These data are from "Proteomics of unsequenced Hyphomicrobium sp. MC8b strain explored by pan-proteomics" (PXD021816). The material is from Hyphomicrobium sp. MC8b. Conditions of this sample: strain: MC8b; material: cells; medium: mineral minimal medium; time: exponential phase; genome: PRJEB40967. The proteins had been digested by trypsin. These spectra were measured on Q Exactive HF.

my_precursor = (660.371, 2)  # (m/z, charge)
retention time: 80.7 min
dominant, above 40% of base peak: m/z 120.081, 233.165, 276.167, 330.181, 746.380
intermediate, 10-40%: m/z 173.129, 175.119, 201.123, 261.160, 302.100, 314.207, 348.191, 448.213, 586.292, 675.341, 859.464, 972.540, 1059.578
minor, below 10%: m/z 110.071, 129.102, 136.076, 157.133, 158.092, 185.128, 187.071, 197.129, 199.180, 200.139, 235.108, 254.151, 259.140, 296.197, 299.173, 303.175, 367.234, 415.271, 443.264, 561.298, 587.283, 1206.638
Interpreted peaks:
175.12: y1 +R
276.17: y2 +T
448.21: y4 +GD
561.30: y5 +I
675.34: y6 +N
746.38: y7 +A
859.46: y8 +L
972.54: y9 +L
1059.58: y10 +S
1206.64: y11 +F
261.16: b2 +LF
348.19: b3 +S
158.09: y1-NH3
259.14: y2-NH3
330.18: b3-H2O
443.26: b4-H2O
233.17: a2
157.13: internal LA-CO
173.13: internal SL-CO
185.13: internal LA
201.12: internal SL
235.11: internal FS
296.20: internal SLL-H2O
299.17: internal LAN
314.21: internal SLL
120.08: Imm-F
ID: LFSLLANIGDTR
Chance of being right: 0.99
Formula: C59H98N16O18
Explained intensity: 89%
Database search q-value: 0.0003
Neutral mass: 1318.727 Da
Order not fixed by the main ion series: G9-D10